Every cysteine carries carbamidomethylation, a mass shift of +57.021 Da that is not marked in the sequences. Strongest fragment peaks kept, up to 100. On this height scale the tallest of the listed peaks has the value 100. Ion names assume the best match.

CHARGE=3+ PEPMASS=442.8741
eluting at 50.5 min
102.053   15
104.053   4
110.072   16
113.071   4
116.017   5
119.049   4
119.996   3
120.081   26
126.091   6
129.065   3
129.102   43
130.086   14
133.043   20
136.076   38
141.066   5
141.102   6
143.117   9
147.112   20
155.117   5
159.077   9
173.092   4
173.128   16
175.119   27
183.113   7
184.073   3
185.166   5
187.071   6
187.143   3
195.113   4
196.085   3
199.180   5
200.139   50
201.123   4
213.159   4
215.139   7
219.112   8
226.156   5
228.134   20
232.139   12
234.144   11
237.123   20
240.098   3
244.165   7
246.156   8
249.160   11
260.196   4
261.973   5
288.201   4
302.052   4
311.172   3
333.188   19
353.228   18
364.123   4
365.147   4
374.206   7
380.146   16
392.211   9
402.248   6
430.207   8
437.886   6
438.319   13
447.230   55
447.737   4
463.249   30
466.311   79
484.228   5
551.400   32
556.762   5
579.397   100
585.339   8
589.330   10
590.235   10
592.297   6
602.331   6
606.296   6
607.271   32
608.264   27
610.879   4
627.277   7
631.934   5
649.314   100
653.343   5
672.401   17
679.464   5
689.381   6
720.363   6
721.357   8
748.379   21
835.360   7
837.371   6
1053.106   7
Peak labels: 447.230 y4 | 200.139 a2 | 136.076 Y immonium | 607.271 b5 | 175.119 y1 | 133.043 C(cam) immonium | 228.134 b2 | 333.188 y3 | 380.146 int(TYD) | 232.139 y2 | 590.235 b5-NH3 | 430.207 y4-NH3 | 835.360 y7 | 720.363 b6 | 311.172 b3-H2O
Ranked matches:
1. NITYDLCNTGR - confident
Mass error: -2.2 ppm
Taxon: Drosophila melanogaster
Precursor neutral mass: 1325.600 Da
Probable co-eluting peptide: RPVLLVGEAGTSK, 3+, precursor 442.93. Ions: 147.112 y1 | 234.144 y2 | 353.228 b3 | 392.211 y4 | 463.249 y5 | 466.311 b4 | 579.397 b5 | 649.314 y7 | 748.379 y8

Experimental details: Organism: Drosophila melanogaster. Conditions of this sample: strain: w1118; material: sperm from seminal vesicles; time: 7 days old; medium: cornmeal medium. Digestion enzyme: trypsin. Instrument: Q Exactive.